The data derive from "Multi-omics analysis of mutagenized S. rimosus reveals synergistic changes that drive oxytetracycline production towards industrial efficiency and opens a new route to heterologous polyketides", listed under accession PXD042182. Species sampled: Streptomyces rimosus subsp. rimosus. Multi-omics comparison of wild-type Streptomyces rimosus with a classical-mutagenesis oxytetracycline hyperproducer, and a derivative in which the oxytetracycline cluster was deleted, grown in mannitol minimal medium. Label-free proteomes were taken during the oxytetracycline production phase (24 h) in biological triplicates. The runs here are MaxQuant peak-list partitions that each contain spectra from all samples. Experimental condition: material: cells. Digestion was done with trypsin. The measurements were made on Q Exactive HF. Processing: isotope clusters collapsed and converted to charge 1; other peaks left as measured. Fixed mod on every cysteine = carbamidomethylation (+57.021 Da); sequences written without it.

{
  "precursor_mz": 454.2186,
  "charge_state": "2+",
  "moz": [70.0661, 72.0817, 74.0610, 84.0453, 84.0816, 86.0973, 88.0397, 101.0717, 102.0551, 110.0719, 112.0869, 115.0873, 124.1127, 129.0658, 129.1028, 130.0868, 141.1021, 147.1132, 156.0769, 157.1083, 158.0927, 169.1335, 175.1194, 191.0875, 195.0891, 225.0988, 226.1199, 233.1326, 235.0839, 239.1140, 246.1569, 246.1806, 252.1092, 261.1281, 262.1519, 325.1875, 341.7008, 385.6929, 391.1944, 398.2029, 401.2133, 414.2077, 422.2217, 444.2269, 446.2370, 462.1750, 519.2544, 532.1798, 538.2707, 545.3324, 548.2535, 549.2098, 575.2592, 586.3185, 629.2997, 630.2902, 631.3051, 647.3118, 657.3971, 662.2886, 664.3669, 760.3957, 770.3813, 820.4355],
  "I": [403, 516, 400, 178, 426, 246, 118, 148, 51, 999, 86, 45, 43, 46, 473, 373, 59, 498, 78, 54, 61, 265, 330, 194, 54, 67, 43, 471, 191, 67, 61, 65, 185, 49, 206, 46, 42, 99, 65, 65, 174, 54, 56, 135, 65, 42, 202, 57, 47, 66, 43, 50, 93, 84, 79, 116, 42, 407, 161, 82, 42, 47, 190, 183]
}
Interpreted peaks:
| m/z | ion |
|---|---|
| 175.1194 | y1 |
| 262.1519 | y2 |
| 391.1944 | y3 |
| 519.2544 | y4 |
| 647.3118 | y5 |
| 760.3957 | y6 |
| 261.1281 | b2 |
| 157.1083 | y1-H2O |
| 158.0927 | y1-NH3 |
| 629.2997 | y5-H2O |
| 630.2902 | y5-NH3 |
| 325.1875 | b3-CH4SO |
| 233.1326 | a2 |
| 422.2217 | p-CH4SO²⁺ |
| 84.0453 | imm. E-H2O |
| 86.0973 | imm. L/I |
| 101.0717 | imm. Q |
| 102.0551 | imm. E |
| 112.0869 | imm. R-NH3 |
Best hit: M[+15.9949]IQQESR
ID confidence: 0.99
Formula: C35H62N12O14S
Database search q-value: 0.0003
Protein: Large ribosomal subunit protein uL14 (rplN, A0ABY3Z4J6)
Species: Streptomyces rimosus
Neutral mass: 906.423 Da